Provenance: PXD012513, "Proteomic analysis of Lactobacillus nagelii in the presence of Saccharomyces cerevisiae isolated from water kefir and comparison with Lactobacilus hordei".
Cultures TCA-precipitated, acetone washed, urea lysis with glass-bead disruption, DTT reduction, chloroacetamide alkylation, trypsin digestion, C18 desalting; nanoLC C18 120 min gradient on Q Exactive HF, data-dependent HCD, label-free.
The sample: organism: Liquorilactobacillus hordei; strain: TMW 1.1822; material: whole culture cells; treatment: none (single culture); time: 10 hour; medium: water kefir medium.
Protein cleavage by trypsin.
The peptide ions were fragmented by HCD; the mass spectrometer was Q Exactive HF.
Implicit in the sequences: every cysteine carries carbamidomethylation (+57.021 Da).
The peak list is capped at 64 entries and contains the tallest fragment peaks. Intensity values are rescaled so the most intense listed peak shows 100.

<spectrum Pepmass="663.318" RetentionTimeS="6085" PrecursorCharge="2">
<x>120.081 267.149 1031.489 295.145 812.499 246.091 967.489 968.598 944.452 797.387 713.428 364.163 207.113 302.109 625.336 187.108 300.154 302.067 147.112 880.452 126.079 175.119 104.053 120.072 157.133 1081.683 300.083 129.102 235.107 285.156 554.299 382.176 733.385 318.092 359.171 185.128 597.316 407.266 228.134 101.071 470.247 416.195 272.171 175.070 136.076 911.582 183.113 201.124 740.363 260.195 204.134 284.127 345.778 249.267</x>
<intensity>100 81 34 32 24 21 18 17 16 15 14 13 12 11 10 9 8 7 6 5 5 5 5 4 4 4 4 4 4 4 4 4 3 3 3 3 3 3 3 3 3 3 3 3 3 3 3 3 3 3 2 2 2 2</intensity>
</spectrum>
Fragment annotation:
m/z 147.112: y1 +K
m/z 260.195: y2 +I
m/z 407.266: y3 +F
m/z 554.299: y4 +M(+15.99)
m/z 625.336: y5 +A
m/z 740.363: y6 +D
m/z 797.387: y7 +G
m/z 944.452: y8 +F
m/z 1031.489: y9 +S
m/z 295.145: b2 +FF
m/z 382.176: b3 +S
m/z 129.102: y1-H2O
m/z 733.385: y7-CH4SO
m/z 880.452: y8-CH4SO
m/z 967.489: y9-CH4SO
m/z 364.163: b3-H2O
m/z 267.149: a2
m/z 207.113: int. FS-CO
m/z 235.107: int. FS
m/z 104.053: imm(M)
m/z 120.081: imm(F)
Possible sequences:
- FFSFGDAM(+15.99)FIK | high, 99%
PTMs: oxidation on M8 | Chemical formula: C65H88N12O16S | Explained intensity: 66% | Cleavages seen: 9 of 10 | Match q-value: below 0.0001 | Measured neutral mass: 1324.621 Da | Stretches of unproven order: none
Looks chimeric with: MNLGVVTLNLPR (2+, m/z 663.88): y1 175.119, b2 246.091, y2 272.171, b3 359.171, b4 416.195, y6 713.428, y7 812.499